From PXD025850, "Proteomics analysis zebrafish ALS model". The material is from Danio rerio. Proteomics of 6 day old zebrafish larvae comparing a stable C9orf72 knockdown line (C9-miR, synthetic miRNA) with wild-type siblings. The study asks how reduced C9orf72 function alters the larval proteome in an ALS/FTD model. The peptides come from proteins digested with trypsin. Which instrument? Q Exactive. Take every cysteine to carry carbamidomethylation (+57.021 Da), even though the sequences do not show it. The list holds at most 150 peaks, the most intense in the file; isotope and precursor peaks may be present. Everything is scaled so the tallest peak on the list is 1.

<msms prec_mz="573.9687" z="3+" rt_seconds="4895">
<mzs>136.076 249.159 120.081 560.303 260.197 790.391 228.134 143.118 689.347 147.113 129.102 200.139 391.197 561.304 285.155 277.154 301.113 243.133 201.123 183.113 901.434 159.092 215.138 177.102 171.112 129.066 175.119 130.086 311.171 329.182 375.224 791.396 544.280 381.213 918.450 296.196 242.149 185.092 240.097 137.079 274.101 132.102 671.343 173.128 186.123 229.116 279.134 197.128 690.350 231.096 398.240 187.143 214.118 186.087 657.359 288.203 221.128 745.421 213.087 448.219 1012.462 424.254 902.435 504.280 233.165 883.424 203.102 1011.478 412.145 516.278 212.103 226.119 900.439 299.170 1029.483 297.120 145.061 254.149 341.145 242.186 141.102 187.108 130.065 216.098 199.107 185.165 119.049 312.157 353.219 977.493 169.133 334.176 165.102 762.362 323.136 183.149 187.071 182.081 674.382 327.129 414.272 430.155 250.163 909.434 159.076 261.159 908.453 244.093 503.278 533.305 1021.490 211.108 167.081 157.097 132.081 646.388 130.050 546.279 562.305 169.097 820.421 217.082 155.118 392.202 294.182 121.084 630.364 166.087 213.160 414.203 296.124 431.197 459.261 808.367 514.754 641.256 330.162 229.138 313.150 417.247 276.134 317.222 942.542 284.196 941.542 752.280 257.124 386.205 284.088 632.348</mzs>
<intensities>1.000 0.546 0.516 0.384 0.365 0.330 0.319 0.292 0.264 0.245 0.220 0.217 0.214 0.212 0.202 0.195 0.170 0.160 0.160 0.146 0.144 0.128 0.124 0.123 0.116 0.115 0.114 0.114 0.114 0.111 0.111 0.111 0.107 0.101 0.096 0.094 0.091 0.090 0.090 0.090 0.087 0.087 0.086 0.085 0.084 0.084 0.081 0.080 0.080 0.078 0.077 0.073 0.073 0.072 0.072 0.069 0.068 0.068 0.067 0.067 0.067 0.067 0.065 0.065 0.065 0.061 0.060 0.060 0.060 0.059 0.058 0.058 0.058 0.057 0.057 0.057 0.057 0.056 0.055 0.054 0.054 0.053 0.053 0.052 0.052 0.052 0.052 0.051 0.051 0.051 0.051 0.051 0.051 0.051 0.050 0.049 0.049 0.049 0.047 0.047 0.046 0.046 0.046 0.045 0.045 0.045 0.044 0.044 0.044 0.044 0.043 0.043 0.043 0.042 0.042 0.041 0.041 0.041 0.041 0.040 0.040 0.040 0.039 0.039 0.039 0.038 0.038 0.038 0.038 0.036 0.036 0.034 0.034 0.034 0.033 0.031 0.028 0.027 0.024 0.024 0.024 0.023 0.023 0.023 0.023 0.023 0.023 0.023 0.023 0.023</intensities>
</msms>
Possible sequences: {"YLNLGLQQTEGQDLK": "confident, 99%"}
Modifications: none; Chemical formula: C75H122N20O26; Mass error: +0.2 ppm; Residues the ladder does not order: Y1-L2, G5-L6
Marked peaks: 147.11 y1, 260.20 y2, 375.22 y3, 503.28 y4, 560.30 y5, 689.35 y6, 790.39 y7, 918.45 y8, 277.15 b2, 391.20 b3, 504.28 b4, 674.38 b6, 129.10 y1-18, 130.09 y1-17, 242.19 y2-18, 671.34 y6-18, 900.44 y8-18, 901.43 y8-17, 1029.48 y9-17, 514.75 y9-18^2, 544.28 b5-17, 657.36 b6-17, 249.16 a2, 646.39 a6, 284.20 internal LGL, 285.16 internal NLG, 299.17 internal GLQ, 301.11 internal GQD, 398.24 internal LNLG, 430.16 internal EGQD, 136.08 immonium Y, 137.08 immonium Y M+1, 250.16 a2 M+1, 392.20 b3 M+1, 561.30 y5 M+1, 562.31 y5 M+2, 690.35 y6 M+1, 791.40 y7 M+1, 902.44 y8-17 M+1